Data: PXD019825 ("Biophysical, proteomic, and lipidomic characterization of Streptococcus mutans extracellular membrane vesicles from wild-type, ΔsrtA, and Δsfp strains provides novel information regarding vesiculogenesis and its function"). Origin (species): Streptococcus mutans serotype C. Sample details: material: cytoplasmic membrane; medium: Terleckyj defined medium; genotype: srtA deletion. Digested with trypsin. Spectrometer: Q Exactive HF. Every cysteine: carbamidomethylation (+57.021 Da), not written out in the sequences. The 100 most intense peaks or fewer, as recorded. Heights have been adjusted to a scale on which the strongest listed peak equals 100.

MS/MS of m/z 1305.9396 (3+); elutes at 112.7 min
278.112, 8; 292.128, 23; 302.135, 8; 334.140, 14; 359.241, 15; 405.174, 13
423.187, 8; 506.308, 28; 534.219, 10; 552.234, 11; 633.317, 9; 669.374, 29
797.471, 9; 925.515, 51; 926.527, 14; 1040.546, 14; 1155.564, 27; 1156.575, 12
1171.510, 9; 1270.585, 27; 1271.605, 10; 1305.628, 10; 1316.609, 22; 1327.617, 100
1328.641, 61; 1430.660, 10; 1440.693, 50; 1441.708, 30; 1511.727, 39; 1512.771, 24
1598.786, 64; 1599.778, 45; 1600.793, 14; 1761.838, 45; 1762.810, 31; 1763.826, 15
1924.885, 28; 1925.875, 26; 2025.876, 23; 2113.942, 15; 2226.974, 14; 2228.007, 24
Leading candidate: YSTAEYNNLDIYQIN[Deamidated]STYYSALGDDDQKYFLAR
Confidence: 0.80
Alternative assignments: YSTAEYNNLDIYQ[Deamidated]INSTYYSALGDDDQKYFLAR, probability 0.05
From protein: Sucrose phosphorylase (gtfA, P10249)
Measured neutral mass: 3914.797 Da
Assigned peaks for the first candidate: int(YN) = 278.112; int(YQ) = 292.128; int(TAE) = 302.135; b3-H2O = 334.140; y3 = 359.241; b4-H2O = 405.174; b4 = 423.187; y4 = 506.308; b5-H2O = 534.219; b5 = 552.234; y5 = 669.374; y6 = 797.471; y7 = 925.515; y8 = 1040.546; y9 = 1155.564; y9 iso1 = 1156.575; b10 = 1171.510; y10 = 1270.585; y22++ = 1316.609; y11 = 1327.617; y24++ = 1430.660; y12 = 1440.693; y12 iso1 = 1441.708; y13 = 1511.727; y14 = 1598.786; y14 iso1 = 1599.778; y14 iso2 = 1600.793; y15 = 1761.838; y16 = 1924.885; y16 iso1 = 1925.875; y19 = 2228.007